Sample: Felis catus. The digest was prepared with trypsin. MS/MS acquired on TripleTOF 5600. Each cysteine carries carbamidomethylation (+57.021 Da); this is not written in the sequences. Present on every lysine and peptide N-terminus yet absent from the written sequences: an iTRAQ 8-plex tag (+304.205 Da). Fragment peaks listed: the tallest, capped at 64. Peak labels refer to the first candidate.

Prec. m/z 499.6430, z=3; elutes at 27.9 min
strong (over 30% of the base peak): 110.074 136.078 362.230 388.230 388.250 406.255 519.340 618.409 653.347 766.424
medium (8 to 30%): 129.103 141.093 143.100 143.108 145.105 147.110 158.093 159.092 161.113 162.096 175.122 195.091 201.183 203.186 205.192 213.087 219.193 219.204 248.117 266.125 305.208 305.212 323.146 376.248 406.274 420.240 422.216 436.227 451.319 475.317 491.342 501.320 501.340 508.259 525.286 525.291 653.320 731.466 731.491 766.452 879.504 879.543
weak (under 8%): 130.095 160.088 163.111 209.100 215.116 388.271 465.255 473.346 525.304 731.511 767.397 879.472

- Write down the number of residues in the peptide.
  Its length is 12 residues.

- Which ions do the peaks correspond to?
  {"y1": 175.122, "y4": 388.230, "y5": 525.291, "y7": 653.347, "y8": 766.424, "y9": 879.504, "b1": 406.255, "b2": 519.340, "b3": 618.409, "b4": 731.491, "y1-NH3": 158.093, "y2-NH3": 215.116, "y5-NH3": 508.259, "b2-H2O": 501.340, "a2": 491.342, "internal AH": 209.100, "internal GAH": 266.125, "internal GAHG": 323.146, "imm(H)": 110.074, "whole tag": 305.212}

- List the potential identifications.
  TLVLLGAHGVGR
Conf.: 0.99

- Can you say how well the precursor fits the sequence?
  The error is -4.7 ppm relative to the theoretical m/z of 499.6453.

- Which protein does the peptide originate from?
  Calcium/calmodulin dependent serine protein kinase (CASK, A0ABI7VTE8), residues 741 to 752.

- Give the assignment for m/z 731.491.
  Identity of m/z 731.491: b4 - the first 4 residues (TLVL), charge 1+.